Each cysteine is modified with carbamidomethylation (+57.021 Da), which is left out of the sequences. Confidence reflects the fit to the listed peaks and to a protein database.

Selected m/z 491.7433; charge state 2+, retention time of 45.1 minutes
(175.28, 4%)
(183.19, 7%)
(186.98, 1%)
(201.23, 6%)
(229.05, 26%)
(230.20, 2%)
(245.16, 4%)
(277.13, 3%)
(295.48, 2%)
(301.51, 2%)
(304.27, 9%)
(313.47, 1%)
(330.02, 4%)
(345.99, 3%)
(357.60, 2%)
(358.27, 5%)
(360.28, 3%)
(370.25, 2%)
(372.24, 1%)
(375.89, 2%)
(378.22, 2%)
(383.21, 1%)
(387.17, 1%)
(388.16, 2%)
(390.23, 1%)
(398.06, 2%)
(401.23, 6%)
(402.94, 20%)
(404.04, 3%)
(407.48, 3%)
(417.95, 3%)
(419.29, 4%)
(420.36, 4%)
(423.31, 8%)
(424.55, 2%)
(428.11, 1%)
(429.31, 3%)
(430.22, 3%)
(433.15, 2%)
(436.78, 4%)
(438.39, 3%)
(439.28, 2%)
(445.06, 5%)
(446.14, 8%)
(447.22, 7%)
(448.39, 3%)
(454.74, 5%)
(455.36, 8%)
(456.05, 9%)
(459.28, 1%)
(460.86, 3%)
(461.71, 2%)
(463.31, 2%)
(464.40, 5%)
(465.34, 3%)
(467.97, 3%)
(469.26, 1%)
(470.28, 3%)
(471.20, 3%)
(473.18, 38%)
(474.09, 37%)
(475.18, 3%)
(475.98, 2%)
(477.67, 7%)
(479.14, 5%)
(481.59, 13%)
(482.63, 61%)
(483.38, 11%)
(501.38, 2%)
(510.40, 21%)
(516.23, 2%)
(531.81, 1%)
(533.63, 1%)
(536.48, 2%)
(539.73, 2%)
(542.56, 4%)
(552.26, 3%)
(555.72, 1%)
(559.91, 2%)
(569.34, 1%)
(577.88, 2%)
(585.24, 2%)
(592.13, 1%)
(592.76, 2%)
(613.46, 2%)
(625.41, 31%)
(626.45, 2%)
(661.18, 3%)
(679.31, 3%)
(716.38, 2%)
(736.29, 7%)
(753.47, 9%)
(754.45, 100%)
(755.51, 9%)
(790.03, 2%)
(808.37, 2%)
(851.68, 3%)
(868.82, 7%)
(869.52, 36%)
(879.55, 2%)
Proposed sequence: IDEDSLER[+6.0201] - very likely, 95%
Elemental formula: C33[13C]6H65N11O18 | Calculated mass: 981.4710 Da | Error: +1.0 ppm | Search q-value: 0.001 | Protein match: Coatomer subunit beta (SEC26, P41810) | Residues: 615-622 | Taxon: Saccharomyces cerevisiae
Assigned peaks:
* 754.45 = y6
* 482.63 = precursor-H2O²⁺
* 473.18 = b4
* 869.52 = y7
* 625.41 = y5
* 229.05 = b2
* 510.40 = y4
* 755.51 = y6 iso1
* 304.27 = y5-H2O²⁺
* 455.36 = b4-H2O
* 423.31 = y3
* 201.23 = a2
* 358.27 = b3
* 626.45 = y5 iso1

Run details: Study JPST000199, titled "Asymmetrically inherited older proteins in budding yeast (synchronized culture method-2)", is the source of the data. Material from Saccharomyces cerevisiae was analysed. Conditions of this sample: run type: fraction series; material: daughter cells; time: one synchronized cell cycle from virgin G1 cells; fraction: 1. The sample was digested using trypsin. Analysis was carried out on LTQ Orbitrap. The fragment scans are low resolution (about ±0.5 m/z).